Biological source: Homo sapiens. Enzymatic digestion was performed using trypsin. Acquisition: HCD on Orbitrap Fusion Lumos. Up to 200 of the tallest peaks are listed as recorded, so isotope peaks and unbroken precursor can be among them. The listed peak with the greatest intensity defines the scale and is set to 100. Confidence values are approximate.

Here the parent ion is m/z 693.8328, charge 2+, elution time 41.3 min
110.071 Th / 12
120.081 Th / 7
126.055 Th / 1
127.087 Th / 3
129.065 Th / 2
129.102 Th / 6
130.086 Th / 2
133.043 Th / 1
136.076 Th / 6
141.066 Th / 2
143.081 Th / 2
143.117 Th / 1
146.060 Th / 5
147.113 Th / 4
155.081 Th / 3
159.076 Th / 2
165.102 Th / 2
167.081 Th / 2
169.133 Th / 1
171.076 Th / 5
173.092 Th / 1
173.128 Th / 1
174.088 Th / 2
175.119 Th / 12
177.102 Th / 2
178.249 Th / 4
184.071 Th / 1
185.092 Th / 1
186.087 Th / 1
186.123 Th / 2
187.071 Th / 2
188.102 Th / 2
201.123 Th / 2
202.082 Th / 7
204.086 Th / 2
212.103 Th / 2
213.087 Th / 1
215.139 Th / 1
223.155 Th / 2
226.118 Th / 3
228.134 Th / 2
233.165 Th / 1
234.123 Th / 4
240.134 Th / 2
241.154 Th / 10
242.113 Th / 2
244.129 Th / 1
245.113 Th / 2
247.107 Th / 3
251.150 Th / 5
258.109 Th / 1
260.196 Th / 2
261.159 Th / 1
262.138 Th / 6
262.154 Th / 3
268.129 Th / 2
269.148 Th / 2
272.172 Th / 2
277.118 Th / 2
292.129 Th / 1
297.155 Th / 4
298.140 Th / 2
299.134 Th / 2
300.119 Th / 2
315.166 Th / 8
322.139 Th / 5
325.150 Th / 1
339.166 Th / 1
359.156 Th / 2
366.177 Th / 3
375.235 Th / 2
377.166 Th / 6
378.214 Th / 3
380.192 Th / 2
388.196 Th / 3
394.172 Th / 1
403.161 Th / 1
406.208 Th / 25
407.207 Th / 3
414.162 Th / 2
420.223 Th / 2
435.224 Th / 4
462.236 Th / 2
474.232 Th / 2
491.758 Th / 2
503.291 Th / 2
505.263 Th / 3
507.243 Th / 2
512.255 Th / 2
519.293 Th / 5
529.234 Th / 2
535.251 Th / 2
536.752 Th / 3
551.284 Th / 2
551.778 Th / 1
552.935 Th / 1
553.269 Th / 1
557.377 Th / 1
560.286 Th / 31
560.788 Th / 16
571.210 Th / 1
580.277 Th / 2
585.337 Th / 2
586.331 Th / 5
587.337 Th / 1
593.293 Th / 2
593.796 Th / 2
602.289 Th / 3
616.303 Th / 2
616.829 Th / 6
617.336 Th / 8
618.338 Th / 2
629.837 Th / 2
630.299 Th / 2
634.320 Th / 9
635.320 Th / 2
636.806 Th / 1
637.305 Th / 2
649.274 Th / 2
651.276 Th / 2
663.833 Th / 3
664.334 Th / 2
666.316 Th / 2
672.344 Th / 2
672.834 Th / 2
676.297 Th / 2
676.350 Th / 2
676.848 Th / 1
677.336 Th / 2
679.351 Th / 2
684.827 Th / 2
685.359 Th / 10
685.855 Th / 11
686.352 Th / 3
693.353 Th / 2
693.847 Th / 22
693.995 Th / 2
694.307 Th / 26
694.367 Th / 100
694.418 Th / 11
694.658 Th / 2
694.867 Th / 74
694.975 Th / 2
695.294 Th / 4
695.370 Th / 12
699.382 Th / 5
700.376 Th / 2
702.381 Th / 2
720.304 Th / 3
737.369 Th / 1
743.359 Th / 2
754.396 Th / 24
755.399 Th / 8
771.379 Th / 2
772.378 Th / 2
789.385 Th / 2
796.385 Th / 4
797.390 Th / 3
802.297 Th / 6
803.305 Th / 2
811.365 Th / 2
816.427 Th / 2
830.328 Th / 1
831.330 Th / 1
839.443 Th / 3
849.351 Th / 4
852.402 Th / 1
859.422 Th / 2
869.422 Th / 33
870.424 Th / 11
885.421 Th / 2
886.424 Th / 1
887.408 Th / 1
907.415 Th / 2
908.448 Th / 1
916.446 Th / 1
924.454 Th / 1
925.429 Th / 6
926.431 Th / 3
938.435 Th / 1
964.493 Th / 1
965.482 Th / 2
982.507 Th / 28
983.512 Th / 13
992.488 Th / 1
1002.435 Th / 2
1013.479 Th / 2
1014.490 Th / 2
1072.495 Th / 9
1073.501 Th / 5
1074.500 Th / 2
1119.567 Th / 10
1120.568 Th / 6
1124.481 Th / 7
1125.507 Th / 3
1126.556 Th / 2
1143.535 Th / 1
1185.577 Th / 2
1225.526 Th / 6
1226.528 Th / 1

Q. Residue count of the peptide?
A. It contains 11 residues.

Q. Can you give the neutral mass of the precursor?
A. In daltons, 1385.651, from (m/z − 1.00728) × 2.

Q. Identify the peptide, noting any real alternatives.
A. NSLFEYQKN[Deamidated]N[Deamidated]K
ID confidence: almost certain, 99%
Alternatives: none

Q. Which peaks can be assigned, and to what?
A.
y(1)	147.113
y(2)	262.138
y(3)	377.166
y(4)	505.263
y(6)	796.385
y(7)	925.429
y(8)	1072.495
y(8)^2+	536.752
y(9)	1185.577
y(9)^2+	593.293
y(10)^2+	636.806
b(2)	202.082
b(3)	315.166
b(4)	462.236
y(1)-H2O	129.102
y(1)-NH3	130.086
y(2)-H2O	244.129
y(2)-NH3	245.113
y(3)-H2O	359.156
y(7)-H2O	907.415
b(2)-H2O	184.071
b(3)-H2O	297.155
b(3)-NH3	298.140
b(8)-H2O	992.488
a(2)	174.088
p-H2O^2+	684.827
imm(F)	120.081
imm(Y)	136.076
y(9)^2+ 13C	593.796
y(10)^2+ 13C	637.305
y(6) 13C	797.390
y(7) 13C	926.431
y(8) 13C	1073.501
y(8) 13C2	1074.500